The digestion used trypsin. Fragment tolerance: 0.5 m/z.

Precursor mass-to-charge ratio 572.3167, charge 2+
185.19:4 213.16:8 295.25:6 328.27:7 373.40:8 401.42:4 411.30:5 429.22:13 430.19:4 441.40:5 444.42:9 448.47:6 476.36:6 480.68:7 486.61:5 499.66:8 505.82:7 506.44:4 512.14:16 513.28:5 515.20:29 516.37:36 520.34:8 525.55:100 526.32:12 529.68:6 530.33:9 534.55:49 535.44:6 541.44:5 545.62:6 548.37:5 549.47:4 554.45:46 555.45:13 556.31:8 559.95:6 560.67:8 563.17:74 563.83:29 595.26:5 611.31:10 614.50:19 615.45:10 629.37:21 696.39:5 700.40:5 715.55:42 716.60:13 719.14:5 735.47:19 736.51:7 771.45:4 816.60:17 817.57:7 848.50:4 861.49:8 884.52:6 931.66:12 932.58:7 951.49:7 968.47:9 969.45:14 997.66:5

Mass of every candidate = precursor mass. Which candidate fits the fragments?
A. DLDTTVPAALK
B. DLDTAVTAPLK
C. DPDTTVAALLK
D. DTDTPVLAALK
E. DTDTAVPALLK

Answer: C, DPDTTVAALLK.

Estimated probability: 99%
Ion assignments:
373.40  y3
444.42  y4
614.50  y6
715.55  y7
816.60  y8
931.66  y9
213.16  b2
328.27  b3
429.22  b4
530.33  b5
629.37  b6
700.40  b7
771.45  b8
884.52  b9
997.66  b10
411.30  b4-H2O
611.31  b6-H2O
185.19  a2
563.17  precursor-H2O++
430.19  b4 isotope
716.60  y7 isotope
817.57  y8 isotope
932.58  y9 isotope